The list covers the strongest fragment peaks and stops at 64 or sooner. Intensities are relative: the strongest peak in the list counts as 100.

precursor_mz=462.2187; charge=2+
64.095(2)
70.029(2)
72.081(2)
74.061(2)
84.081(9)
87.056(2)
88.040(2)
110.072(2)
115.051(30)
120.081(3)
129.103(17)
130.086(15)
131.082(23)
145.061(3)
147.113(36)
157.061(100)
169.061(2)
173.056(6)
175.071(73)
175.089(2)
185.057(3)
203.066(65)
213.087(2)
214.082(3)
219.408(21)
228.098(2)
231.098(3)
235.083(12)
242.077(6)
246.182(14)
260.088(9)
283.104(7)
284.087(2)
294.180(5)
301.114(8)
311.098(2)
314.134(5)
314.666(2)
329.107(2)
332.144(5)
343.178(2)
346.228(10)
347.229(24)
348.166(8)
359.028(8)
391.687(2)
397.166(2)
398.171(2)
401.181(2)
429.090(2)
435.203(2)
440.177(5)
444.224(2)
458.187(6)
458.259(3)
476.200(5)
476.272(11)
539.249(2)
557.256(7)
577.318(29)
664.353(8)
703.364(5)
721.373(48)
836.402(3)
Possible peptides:
* SDGSTETVK (99%)
PTMs: none; Molecular formula: C36H62N10O18; Monoisotopic mass: 922.4244 Da; Precursor error: -1.6 ppm; Backbone bonds with an ion: 8 of 8; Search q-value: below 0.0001; Source protein: Dihydrolipoyl dehydrogenase (Dld, Q9VVL7); Residues: 163-171; Taxon: Drosophila melanogaster; Measured neutral mass: 922.423 Da
Ions assigned: 72.08 -> immonium V | 74.06 -> immonium T | 84.08 -> immonium K-NH3 | 88.04 -> immonium D | 129.10 -> y1-H2O | 130.09 -> y1-NH3 | 145.06 -> internal-GS | 147.11 -> y1 | 173.06 -> internal-DG | 175.07 -> a2 | 185.06 -> b2-H2O | 203.07 -> b2 | 213.09 -> internal-TE-H2O | 231.10 -> internal-TE | 242.08 -> b3-H2O | 246.18 -> y2 | 260.09 -> b3 | 314.13 -> internal-TET-H2O | 329.11 -> b4-H2O | 332.14 -> internal-TET | 347.23 -> y3 | 458.26 -> y4-H2O | 476.27 -> y4 | 577.32 -> y5 | 664.35 -> y6 | 703.36 -> y7-H2O | 721.37 -> y7 | 836.40 -> y8

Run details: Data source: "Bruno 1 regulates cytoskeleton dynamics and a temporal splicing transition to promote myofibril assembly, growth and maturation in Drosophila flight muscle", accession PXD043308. In terms of species, the sample is from Drosophila melanogaster. Conditions of this sample: material: flight muscle. The enzyme used for digestion was trypsin. Fragment spectra were generated by HCD and measured on Q Exactive HF.